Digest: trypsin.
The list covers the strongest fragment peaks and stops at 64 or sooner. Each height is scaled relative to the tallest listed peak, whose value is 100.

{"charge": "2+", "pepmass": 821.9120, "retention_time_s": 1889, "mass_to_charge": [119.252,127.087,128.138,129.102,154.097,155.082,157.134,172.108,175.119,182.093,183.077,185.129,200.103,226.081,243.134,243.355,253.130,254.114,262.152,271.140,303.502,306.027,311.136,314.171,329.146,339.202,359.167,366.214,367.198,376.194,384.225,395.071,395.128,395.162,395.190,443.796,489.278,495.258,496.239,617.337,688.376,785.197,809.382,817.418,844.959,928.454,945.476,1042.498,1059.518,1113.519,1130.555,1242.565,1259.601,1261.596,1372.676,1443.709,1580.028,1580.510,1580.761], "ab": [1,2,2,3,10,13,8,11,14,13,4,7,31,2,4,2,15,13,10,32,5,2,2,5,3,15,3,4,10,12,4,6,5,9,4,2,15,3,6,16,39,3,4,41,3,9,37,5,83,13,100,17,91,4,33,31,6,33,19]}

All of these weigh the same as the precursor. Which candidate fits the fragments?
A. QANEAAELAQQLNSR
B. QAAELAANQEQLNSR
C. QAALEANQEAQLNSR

Select C (QAALEANQEAQLNSR). In terms of matched b and y ions, the counts are 7 for A, 11 for B and 16 for C.

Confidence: firm
Ion assignments:
157.134 internal-AL-CO
172.108 a2
175.119 y1
182.093 b2-H2O
183.077 b2-NH3
185.129 internal-AL
200.103 b2
243.134 internal-LE
253.130 b3-H2O
254.114 b3-NH3
262.152 y2
271.140 b3
311.136 internal-QEA-H2O
314.171 internal-ALE
329.146 internal-QEA
359.167 y3-NH3
366.214 b4-H2O
367.198 b4-NH3
376.194 y3
384.225 b4
489.278 y4
495.258 b5-H2O
496.239 b5-NH3
617.337 y5
688.376 y6
809.382 b8-NH3
817.418 y7
928.454 y8-NH3
945.476 y8
1042.498 y9-NH3
1059.518 y9
1113.519 y10-NH3
1130.555 y10
1242.565 y11-NH3
1259.601 y11
1372.676 y12
1443.709 y13